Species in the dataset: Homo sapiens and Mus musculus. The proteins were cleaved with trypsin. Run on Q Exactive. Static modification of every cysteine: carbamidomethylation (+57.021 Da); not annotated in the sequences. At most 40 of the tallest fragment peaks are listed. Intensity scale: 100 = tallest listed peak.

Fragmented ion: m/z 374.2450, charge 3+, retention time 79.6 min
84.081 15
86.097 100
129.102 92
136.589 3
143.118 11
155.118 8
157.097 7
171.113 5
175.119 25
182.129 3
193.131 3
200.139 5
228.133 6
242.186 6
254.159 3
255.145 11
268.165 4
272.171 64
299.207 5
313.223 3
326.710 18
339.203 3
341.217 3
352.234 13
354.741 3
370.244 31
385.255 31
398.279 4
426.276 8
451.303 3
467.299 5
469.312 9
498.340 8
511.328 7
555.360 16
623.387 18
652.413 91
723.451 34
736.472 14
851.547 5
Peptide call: VGLKAPGIIPR 0.99
Modifications: none
Molecular formula: C52H93N15O12
Theoretical neutral mass: 1119.7128 Da
Matched intensity: 94%
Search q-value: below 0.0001
Residues the ladder does not order: none
Ion assignments: 84.081 (Imm-K-NH3), 86.097 (Imm-L/I), 129.102 (a2), 136.589 (y2(2+)), 143.118 (internal GL-CO), 157.097 (b2), 171.113 (internal GL), 175.119 (y1), 193.131 (y3(2+)), 200.139 (internal KA), 242.186 (a3), 254.159 (y2-H2O), 255.145 (y2-NH3), 268.165 (internal PGI), 272.171 (y2), 299.207 (internal GLK), 313.223 (internal LKA), 326.710 (y6(2+)), 339.203 (internal APGI), 370.244 (internal GLKA), 385.255 (y3), 398.279 (b4), 426.276 (y8(2+)), 451.303 (b5-H2O), 469.312 (b5), 498.340 (y4), 511.328 (y10(2+)), 555.360 (y5), 623.387 (b7), 652.413 (y6), 723.451 (y7), 736.472 (b8), 851.547 (y8)